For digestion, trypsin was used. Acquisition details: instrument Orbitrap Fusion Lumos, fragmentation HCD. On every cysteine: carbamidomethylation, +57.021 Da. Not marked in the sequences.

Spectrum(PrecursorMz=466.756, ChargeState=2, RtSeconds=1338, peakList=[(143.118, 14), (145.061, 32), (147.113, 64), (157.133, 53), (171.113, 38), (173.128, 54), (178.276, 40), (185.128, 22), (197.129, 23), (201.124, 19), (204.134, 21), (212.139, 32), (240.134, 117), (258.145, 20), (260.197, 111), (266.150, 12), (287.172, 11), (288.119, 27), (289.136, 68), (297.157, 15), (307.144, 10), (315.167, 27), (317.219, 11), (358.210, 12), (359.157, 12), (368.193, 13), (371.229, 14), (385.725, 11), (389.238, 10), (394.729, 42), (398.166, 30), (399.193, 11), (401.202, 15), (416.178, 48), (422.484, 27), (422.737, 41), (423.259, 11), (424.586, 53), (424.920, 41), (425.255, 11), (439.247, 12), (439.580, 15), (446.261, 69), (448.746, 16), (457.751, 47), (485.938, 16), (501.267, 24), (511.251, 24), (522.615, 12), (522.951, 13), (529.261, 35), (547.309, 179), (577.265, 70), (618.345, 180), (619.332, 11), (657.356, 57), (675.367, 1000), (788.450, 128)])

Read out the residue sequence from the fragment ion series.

The 2+ precursor at m/z 466.756 corresponds to a neutral mass of 931.497 Da.

y fragments, read from the C-terminus, starting with one water and one proton (19.018):
y1 147.113: +128.095 = K
y2 260.197: +113.084 = L/I
y3 389.238: +129.041 = E
y4 446.261: +57.023 = G
y5 547.309: +101.048 = T
y6 618.345: +71.036 = A
y7 675.367: +57.022 = G
y8 788.450: +113.083 = L/I
MH+ minus the last y ion: 144.05 = perhaps G + S (order unknown)

b ions, from the N-terminus, starting at a proton (1.007):
b2 145.061: +144.054 = perhaps G + S (order unknown)
b3 258.145: +113.084 = L/I
b4 315.167: +57.022 = G

Putting the steps together: {144.054}LGATGELK. This is not a full sequence. Any L could be I.

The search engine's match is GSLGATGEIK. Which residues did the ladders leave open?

GS weighs 144.053, for the gap of 144.054.
Peptide mass: 931.497 Da (calculated).

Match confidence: near certain
Peak labels:
ion	m/z
y1	147.113
y2	260.197
y3	389.238
y4	446.261
y5	547.309
y6	618.345
y7	675.367
y8	788.450
y8^2	394.729
b2	145.061
b3	258.145
b4	315.167
y3-H2O	371.229
y7-H2O	657.356
y8-H2O^2	385.725
b3-H2O	240.134
b4-H2O	297.157
b5-H2O	368.193
a4	287.172
prec-H2O^2	457.751
internal LG-CO	143.118
internal LG	171.113
internal SL-CO	173.128
internal SL	201.124
internal TGE	288.119
internal ATGE	359.157
internal TGEI	401.202